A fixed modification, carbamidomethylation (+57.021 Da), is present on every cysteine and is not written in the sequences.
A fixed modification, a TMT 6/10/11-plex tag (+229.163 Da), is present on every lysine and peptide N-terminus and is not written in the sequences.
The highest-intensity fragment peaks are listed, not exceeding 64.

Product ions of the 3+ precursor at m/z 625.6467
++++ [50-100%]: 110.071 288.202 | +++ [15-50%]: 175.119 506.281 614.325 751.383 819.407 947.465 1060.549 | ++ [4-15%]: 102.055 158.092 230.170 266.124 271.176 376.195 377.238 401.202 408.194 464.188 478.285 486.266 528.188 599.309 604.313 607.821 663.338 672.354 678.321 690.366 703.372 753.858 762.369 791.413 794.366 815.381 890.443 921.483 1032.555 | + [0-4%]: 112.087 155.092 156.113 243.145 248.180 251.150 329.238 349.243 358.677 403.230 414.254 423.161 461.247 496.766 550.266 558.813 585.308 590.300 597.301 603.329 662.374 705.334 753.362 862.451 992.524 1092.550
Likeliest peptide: FEPSEAGLHQM(ox)DIR, very strong, 99%
Modifications: oxidation on M11
Share of listed intensity explained: 85%
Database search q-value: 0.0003
Measured neutral mass: 1873.918 Da
Marked peaks: 288.202: y2+, 110.071: immonium H, 947.465: b7+, 506.281: b2+, 1060.549: b8+, 175.119: y1+, 819.407: b5+, 614.325: y5-CH4SO+, 751.383: y6-CH4SO+, 230.170: intact tag, 376.195: y6-CH4SO++, 599.309: b9++, 890.443: b6+, 1032.555: a8+, 604.313: precursor-CH4SO+++, 102.055: immonium E, 690.366: b4+, 377.238: b1+, 672.354: b4-H2O+, 663.338: b10++, 266.124: int(HQ), 678.321: y5+, 921.483: y8-CH4SO+, 486.266: y4-CH4SO+, 791.413: a5+, 408.194: y6++, 815.381: y6+, 271.176: y2-NH3+, 478.285: a2+, 794.366: b12++, 528.188: int(HQM(ox)D), 158.092: y1-NH3+, 992.524: y9-CH4SO+, 603.329: b3+, 590.300: b9-H2O++, 403.230: y3+, 251.150: int(LH), 550.266: y4+, 349.243: a1+, 662.374: a4+, 112.087: immonium R-NH3, 862.451: a6+

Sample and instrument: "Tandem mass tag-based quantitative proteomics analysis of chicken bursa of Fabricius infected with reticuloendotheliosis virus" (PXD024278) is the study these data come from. The sample originates from Gallus gallus. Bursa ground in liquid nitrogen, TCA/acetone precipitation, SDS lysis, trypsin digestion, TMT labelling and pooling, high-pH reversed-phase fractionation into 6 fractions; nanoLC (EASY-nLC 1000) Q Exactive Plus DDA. Protein digestion was performed with trypsin. Recorded with HCD fragmentation (instrument: Q Exactive Plus).